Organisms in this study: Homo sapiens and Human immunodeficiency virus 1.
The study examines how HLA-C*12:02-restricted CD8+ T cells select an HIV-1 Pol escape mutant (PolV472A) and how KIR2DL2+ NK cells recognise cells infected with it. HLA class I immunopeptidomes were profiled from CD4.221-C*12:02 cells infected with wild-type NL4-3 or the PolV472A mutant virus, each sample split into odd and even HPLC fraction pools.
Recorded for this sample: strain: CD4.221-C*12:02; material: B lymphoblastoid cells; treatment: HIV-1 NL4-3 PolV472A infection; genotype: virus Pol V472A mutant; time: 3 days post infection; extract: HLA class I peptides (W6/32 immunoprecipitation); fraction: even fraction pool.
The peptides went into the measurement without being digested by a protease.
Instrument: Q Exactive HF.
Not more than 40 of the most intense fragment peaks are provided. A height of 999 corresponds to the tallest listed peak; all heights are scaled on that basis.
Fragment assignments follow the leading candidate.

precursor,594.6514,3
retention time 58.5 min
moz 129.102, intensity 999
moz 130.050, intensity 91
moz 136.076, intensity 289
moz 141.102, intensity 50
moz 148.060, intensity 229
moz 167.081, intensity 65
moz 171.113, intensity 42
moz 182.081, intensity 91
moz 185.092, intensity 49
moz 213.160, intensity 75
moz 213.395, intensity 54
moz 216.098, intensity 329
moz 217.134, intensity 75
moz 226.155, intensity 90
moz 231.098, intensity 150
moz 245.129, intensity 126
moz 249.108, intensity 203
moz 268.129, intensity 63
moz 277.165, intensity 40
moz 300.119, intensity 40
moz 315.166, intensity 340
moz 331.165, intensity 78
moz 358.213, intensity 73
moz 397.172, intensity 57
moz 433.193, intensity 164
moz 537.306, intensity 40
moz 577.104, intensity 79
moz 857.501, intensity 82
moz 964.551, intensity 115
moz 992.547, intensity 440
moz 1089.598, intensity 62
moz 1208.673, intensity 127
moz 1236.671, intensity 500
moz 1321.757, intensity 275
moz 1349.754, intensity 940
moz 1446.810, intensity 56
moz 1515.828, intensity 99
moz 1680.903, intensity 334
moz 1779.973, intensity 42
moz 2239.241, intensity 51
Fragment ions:
148.060: y1 +E
249.108: y2 +T
433.193: y4 +PS
992.547: b7
1089.598: b8 +P
1236.671: b9 +F
1349.754: b10 +L
1446.810: b11 +P
130.050: y1-H2O
231.098: y2-H2O
1515.828: b12-H2O
964.551: a7
1208.673: a9
1321.757: a10
167.081: internal PS-H2O
185.092: internal PS
217.134: internal PF-CO
245.129: internal PF
358.213: internal LPF
136.076: Y immonium
Candidates, best first:
- FRKFHYLPFLPSTE (confidence 0.99)
PTMs: none
Molecular formula: C88H124N20O20
Theoretical neutral mass: 1780.9301 Da
Error: +1.3 ppm
Bonds covered: 7 of 13
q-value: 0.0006
Protein match: HLA class II histocompatibility antigen, DR alpha chain (HLA-DRA, P01903)
Position in protein: 170-183
Taxon: Homo sapiens
Residues the ladder does not order: F1-L7